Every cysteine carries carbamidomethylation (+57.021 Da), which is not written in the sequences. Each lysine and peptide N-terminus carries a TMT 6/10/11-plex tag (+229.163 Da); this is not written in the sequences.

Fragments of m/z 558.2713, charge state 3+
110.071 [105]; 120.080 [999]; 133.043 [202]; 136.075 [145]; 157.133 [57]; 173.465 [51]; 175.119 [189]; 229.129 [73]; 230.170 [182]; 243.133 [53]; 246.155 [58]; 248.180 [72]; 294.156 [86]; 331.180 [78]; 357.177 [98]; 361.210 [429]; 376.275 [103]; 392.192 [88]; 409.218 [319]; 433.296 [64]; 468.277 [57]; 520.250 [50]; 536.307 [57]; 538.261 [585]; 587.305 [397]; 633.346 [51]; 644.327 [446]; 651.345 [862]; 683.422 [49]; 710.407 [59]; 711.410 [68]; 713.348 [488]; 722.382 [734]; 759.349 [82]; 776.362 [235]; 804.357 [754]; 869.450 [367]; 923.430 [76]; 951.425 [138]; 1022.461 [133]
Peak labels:
175.12	y1 +R
246.16	y2 +A
409.22	y3 +Y
538.26	y4 +E
651.35	y5 +L
722.38	y6 +A
869.45	y7 +F
361.21	b1 +M
587.31	b3 +PE
644.33	b4 +G
804.36	b5 +C
951.43	b6 +F
1022.46	b7 +A
229.13	y2-NH3
392.19	y3-NH3
520.25	y4-H2O
776.36	a5
923.43	a6
243.13	internal LE
120.08	immonium F
133.04	immonium C(cam)
136.08	immonium Y
230.17	intact tag
Match: MPEGCFALEYAR
Est. probability: 0.99
Theoretical neutral mass: 1671.7952 Da
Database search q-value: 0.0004
Protein match: C-8 sterol isomerase (CTHT_0062240, G0SE32)
Location: 187-198
Observed mass: 1671.792 Da
Order not fixed by the main ion series: P2-E3

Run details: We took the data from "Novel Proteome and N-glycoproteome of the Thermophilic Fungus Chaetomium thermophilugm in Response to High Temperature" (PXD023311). Sample: Thermochaetoides thermophila. Sample conditions: strain: CGMCC 3.17990; material: mycelium; medium: CCM medium; time: 3 days growth; temperature: 30, 50 and 55 °C mixed in one TMT set; fraction: 2. Digestion protease: trypsin. Fragmentation by HCD; spectra measured on Q Exactive Plus.